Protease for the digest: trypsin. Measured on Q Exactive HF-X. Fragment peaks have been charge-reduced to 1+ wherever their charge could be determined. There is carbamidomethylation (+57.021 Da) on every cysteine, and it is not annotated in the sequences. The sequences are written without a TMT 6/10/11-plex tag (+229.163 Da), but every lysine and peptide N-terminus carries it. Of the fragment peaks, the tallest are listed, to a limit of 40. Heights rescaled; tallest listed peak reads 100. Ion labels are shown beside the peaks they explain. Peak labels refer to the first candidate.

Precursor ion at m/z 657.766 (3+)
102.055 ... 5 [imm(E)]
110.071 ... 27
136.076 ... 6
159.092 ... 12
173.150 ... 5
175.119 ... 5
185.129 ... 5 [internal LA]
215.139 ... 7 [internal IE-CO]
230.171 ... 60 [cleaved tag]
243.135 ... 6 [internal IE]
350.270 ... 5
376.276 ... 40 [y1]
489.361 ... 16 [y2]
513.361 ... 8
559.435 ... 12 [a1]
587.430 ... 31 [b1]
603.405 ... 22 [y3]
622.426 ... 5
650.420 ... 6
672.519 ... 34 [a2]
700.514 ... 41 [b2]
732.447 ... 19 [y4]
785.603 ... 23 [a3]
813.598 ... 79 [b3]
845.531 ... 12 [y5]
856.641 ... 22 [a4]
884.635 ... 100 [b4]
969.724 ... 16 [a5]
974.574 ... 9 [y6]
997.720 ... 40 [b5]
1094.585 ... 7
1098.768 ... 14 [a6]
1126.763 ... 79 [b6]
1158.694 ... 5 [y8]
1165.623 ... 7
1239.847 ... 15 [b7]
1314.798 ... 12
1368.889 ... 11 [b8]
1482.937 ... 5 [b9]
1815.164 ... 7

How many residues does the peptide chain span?
Peptide length = 11 residues.

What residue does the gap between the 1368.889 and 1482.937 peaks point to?
The residue matching the gap of 114.048 is asparagine (N), residue mass 114.043.

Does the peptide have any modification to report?
No, none.

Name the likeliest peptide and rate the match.
KILAIELENLK
Posterior probability: 99%